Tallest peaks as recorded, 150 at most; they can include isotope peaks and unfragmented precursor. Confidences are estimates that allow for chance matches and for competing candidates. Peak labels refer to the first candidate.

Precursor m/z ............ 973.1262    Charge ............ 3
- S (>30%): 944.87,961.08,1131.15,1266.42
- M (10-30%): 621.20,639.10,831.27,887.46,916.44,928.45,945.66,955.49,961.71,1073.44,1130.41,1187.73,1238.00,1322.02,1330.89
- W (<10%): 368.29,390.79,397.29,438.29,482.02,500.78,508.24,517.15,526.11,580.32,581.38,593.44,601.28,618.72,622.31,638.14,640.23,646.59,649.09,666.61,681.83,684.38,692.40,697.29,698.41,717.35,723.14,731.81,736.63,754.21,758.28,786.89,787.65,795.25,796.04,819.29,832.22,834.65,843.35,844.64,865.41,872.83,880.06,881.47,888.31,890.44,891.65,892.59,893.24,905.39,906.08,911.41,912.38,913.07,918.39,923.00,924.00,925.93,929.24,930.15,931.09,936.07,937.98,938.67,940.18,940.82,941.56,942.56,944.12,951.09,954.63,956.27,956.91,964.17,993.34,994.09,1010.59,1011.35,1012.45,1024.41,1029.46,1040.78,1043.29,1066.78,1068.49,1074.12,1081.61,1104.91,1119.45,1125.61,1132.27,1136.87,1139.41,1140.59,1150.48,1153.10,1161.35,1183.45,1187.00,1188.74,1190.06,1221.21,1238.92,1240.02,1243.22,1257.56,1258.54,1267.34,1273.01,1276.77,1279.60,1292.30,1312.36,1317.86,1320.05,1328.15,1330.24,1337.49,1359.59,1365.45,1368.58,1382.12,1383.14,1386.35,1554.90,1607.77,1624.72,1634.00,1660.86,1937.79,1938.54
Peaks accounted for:
m/z 961.08: y8
m/z 1131.15: y20(2+)
m/z 944.87: y17(2+)
m/z 1266.42: y23(2+)
m/z 1073.44: y19(2+)
m/z 1187.73: y21(2+)
m/z 887.46: y24(3+)
m/z 1238.00: y22(2+)
m/z 831.27: y14(2+)
m/z 1330.89: y24(2+)
m/z 916.44: y16(2+)
m/z 639.10: y11(2+)
m/z 1257.56: y23-18(2+)
m/z 796.04: y13(2+)
m/z 1068.49: b10-18
m/z 1029.46: b9
m/z 438.29: y3
Ranking:
1. EQQGTIDWAGGLAQWDQ[Deamidated]APFAAHYQK | weak, 60%
2. EQQGTIDWAGGLAQ[Deamidated]WDQAPFAAHYQK | very weak, 20%
3. EQQGTIDWAGGLAQWDQAPFAAHYQ[Deamidated]K | very weak, 5%
Precursor neutral mass: 2916.357 Da

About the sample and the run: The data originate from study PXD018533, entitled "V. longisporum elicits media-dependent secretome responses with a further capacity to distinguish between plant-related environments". organism=Verticillium longisporum. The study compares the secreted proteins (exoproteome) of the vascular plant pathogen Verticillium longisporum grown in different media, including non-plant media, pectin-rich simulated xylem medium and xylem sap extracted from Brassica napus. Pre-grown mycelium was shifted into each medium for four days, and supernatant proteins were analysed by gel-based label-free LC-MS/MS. Sample details: strain: Vl43; material: culture supernatant (exoproteome); medium: simulated xylem medium; time: 4 days in test medium after 4 days pre-culture. Peptides were produced with trypsin as the protease. Fragmentation by CID; spectra measured on LTQ Orbitrap Velos. Fragment masses are of low resolution, good to about 0.5 m/z.